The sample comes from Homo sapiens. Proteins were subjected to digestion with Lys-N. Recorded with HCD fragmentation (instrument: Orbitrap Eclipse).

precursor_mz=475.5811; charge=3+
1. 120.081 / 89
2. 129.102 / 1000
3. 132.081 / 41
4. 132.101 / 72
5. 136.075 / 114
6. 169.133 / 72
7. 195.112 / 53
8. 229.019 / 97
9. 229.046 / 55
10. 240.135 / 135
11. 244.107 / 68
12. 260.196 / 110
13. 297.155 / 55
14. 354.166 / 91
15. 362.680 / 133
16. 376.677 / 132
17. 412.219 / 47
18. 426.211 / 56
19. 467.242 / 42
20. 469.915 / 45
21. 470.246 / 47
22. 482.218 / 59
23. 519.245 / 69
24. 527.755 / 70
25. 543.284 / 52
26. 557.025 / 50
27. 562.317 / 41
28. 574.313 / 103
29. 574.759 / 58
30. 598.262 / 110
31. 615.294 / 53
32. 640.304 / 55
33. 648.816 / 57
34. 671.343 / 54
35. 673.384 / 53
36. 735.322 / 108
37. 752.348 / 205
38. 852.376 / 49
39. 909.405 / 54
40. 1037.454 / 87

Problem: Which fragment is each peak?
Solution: 132.101 y1; 260.196 y2; 574.313 y5; 673.384 y6; 648.816 y11 2+; 615.294 b5; 752.348 b6; 376.677 b6 2+; 426.211 b7 2+; 519.245 b9 2+; 640.304 y11-NH3 2+; 598.262 b5-NH3; 735.322 b6-NH3; 482.218 b8-NH3 2+; 574.759 b10-NH3 2+

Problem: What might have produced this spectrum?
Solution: KGWENHVEGQKL
Reliability: near certain
Other contenders: n/a

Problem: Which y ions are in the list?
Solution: y1, y2, y5, y6 and y11.

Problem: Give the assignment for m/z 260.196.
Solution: The peak at m/z 260.196 is the ion y2, which here means the last 2 residues (KL), charge 1+.

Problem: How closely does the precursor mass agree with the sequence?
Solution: With a calculated m/z of 475.5809, the error comes to +0.5 ppm.